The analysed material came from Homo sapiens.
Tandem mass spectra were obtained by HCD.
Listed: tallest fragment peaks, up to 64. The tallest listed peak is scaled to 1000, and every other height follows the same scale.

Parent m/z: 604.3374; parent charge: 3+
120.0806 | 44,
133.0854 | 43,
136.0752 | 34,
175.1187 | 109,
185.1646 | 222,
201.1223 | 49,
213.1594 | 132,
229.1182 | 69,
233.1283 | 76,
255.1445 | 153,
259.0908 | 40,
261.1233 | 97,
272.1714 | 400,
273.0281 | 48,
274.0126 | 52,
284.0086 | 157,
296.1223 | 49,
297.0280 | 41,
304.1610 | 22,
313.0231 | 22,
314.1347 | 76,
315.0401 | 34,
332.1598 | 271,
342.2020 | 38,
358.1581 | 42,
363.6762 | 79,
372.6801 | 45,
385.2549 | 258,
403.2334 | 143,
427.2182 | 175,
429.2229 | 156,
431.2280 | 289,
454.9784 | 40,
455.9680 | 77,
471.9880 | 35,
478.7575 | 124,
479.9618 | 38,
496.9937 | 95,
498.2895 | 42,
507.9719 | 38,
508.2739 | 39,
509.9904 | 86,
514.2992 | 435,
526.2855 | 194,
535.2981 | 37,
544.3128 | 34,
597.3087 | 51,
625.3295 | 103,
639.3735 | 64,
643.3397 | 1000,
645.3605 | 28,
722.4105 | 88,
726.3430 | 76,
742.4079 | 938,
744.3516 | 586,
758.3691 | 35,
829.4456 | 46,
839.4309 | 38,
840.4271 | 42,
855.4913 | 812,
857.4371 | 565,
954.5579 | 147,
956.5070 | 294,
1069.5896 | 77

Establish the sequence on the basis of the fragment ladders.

The neutral mass calculated from the precursor m/z 604.3374 and charge 3+ is 1809.990 Da.

y ladder, read from the C-terminal end, beginning with water plus a proton (19.018):
y1 175.1187: +156.1009 = R
y2 272.1714: +97.0527 = P
y3 385.2549: +113.0835 = L/I
y4 514.2992: +129.0443 = E
y5 643.3397: +129.0405 = E
y6 742.4079: +99.0682 = V
y7 855.4913: +113.0834 = L/I
y8 954.5579: +99.0666 = V
Beyond the last y ion, up to the whole peptide (MH+): 856.44 = residues not identified by this step

The b series goes from the N-terminus, and its starting value is a proton (1.007):
b2 261.1233: +260.1160 = a gap that fits L/I + M(+15.99), or P + Y (order open)
b3 332.1598: +71.0365 = A
b4 431.2280: +99.0682 = V
b? 744.3516: +313.1236 = residues not identified by this step
b? 857.4371: +113.0855 = L/I
b? 956.5070: +99.0699 = V
b? 1069.5896: +113.0826 = L/I

Reading, N- to C-terminus: <260.1160>AV<313.1236>LVLVEELPR (unresolved stretches are given as masses). Leu and Ile weigh the same, so both are written L.

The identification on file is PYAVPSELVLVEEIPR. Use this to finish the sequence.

Gap 260.1160 -> PY (260.116)
Gap 313.1236 -> PSE (313.127)
Its calculated mass is 1809.988 Da, and the precursor gives 1809.990.

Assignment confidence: 99%
Interpreted peaks: 643.34 y5 | 742.41 y6 | 855.49 y7 | 744.35 b7 | 857.44 b8 | 514.30 y4 | 272.17 y2 | 956.51 b9 | 431.23 b4 | 332.16 b3 | 385.25 y3 | 185.16 internal-LV-CO | 526.29 internal-PSELV | 427.22 internal-PSEL | 255.14 y2-NH3 | 954.56 y8 | 403.23 a4 | 213.16 internal-LV | 175.12 y1 | 625.33 y5-H2O | 261.12 b2 | 1069.59 b10 | 314.13 internal-PSE | 233.13 a2 | 726.34 b7-H2O | 229.12 internal-VE | 639.37 internal-PSELVL | 201.12 internal-VE-CO | 296.12 internal-PSE-H2O | 829.45 a8 | 358.16 internal-VEE | 259.09 internal-EE | 839.43 b8-H2O | 342.20 internal-ELV | 136.08 imm(Y) | 304.16 a3